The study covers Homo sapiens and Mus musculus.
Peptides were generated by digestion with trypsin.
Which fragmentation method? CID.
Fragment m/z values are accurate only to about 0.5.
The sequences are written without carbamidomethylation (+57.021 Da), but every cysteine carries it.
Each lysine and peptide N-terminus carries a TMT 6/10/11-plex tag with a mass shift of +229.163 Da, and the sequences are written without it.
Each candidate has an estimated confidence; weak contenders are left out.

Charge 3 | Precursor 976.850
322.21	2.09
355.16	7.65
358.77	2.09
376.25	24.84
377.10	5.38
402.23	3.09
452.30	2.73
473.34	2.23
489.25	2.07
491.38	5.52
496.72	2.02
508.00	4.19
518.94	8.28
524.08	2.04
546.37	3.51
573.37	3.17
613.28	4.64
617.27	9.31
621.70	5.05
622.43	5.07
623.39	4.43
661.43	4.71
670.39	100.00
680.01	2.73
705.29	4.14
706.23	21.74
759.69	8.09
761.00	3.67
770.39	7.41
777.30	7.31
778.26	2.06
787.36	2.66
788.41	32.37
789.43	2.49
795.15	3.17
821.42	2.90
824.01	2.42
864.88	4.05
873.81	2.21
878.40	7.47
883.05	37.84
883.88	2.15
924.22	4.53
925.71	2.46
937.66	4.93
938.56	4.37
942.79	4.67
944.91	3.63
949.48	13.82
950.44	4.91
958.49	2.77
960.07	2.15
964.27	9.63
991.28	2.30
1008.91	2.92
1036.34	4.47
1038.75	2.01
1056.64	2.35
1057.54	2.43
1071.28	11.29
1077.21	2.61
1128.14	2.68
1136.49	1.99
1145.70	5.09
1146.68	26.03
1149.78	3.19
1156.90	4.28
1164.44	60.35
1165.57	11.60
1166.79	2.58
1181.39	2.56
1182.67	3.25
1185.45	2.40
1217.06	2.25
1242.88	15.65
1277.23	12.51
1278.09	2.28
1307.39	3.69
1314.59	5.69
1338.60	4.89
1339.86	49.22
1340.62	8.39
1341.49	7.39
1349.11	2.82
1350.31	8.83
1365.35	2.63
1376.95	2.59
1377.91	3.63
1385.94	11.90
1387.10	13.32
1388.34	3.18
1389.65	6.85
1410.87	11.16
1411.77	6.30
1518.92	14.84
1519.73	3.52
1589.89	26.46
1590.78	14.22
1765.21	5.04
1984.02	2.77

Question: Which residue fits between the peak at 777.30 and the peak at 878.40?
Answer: The two peaks differ by 101.10; this matches threonine (T), residue mass 101.05.

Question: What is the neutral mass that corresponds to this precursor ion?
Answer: With 1.00728 as the proton mass, (m/z − 1.00728) × 3 = 2927.528 Da.

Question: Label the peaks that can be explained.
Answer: 376.25 = y1, 377.10 = y1 isotope, 402.23 = b2, 473.34 = y2-H2O, 489.25 = b3, 491.38 = y2, 518.94 = b9 2+, 546.37 = b4, 617.27 = b5, 670.39 = y8 2+, 706.23 = y9 2+, 759.69 = b13 2+, 777.30 = b6, 778.26 = b6 isotope, 788.41 = y5, 789.43 = y5 isotope, 878.40 = b7, 883.05 = y12 2+, 949.48 = b8, 950.44 = b8 isotope, 1071.28 = b17 2+, 1145.70 = y6, 1156.90 = y17 2+, 1164.44 = b10, 1165.57 = b10 isotope, 1242.88 = y7, 1277.23 = b21 2+, 1339.86 = y8, 1389.65 = b12, 1410.87 = y9, 1411.77 = y9 isotope, 1518.92 = b13, 1519.73 = b13 isotope, 1589.89 = b14, 1590.78 = b14 isotope, 1765.21 = y12

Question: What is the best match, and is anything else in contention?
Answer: ATSGACTASQPQEAPPKPAEDK (very high)

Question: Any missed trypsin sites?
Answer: None present.

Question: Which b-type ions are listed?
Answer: b2, b3, b4, b5, b6, b7, b8, b9, b10, b12, b13, b14, b17 and b21.

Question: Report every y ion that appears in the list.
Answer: y1, y2, y5, y6, y7, y8, y9, y12 and y17.

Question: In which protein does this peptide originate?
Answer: Putative lipid scramblase CLPTM1 (Clptm1, Q8VBZ3, Mus musculus), residues 640 to 661.